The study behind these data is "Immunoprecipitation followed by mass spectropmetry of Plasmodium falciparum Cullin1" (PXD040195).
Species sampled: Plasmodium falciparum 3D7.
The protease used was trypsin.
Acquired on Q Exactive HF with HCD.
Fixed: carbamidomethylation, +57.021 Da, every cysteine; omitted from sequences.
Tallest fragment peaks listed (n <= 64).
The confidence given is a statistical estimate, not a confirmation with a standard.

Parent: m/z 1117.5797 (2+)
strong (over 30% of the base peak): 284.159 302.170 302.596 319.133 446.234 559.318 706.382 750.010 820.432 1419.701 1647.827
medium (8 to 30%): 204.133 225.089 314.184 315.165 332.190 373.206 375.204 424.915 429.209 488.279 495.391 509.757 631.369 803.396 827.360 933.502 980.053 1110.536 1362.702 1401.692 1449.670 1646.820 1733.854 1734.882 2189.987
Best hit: STLAQSGGLGSNDLINFLNQGK (0.99)
Formula: C95H156N28O34; Monoisotopic mass: 2233.1339 Da; Precursor mass error: +4.9 ppm; Explained intensity: 65%; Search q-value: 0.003; Measured neutral mass: 2233.145 Da
Peak identities:
- y2, 204.133
- b3-H2O, 284.159
- b3, 302.170
- y3-NH3, 315.165
- y3, 332.190
- b4, 373.206
- int. INF, 375.204
- y4-NH3, 429.209
- y4, 446.234
- y5, 559.318
- y6, 706.382
- y7-NH3, 803.396
- y7, 820.432
- y8, 933.502
- y12, 1362.702
- y13-H2O, 1401.692
- y13, 1419.701
- y16, 1646.820
- y16 iso1, 1647.827
- y17, 1733.854